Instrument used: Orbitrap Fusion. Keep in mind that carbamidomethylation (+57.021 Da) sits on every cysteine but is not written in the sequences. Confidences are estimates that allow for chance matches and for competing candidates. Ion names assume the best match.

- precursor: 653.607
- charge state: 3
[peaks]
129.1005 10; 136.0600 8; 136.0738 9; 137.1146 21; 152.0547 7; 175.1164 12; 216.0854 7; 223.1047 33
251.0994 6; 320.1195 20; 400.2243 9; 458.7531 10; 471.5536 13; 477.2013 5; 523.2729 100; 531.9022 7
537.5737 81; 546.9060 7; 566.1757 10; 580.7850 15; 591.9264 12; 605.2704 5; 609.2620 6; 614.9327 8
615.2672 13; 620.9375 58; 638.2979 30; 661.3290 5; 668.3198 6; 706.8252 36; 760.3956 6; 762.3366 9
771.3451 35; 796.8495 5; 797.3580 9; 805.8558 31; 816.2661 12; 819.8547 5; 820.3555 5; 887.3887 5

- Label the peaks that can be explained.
  136.0738 Y immonium, 175.1164 y1, 223.1047 a2, 251.0994 b2, 320.1195 b3-H3PO4, 400.2243 y3, 458.7531 y7(2+), 523.2729 y8(2+), 580.7850 y9(2+), 620.9375 parent-H3PO4(3+), 638.2979 y10(2+), 661.3290 y5, 706.8252 y11(2+), 760.3956 y6, 762.3366 y12-H2O(2+), 771.3451 y12(2+), 805.8558 y13-H3PO4(2+), 816.2661 b7-H3PO4, 887.3887 y14-H3PO4(2+)

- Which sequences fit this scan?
  SYS(ph)EHDDERVNFPQR (prob. 98%)

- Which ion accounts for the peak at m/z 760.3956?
  Peak m/z 760.3956 -> y6: the last 6 residues (VNFPQR), charge 1+.

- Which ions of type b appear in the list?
  b2.

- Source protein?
  Nuclear RNA export factor 1 (NXF1, Q9UBU9), residues 7 to 21.

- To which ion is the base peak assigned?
  At m/z 523.2729 the ion is y8(2+), which denotes the last 8 residues (ERVNFPQR), charge 2+.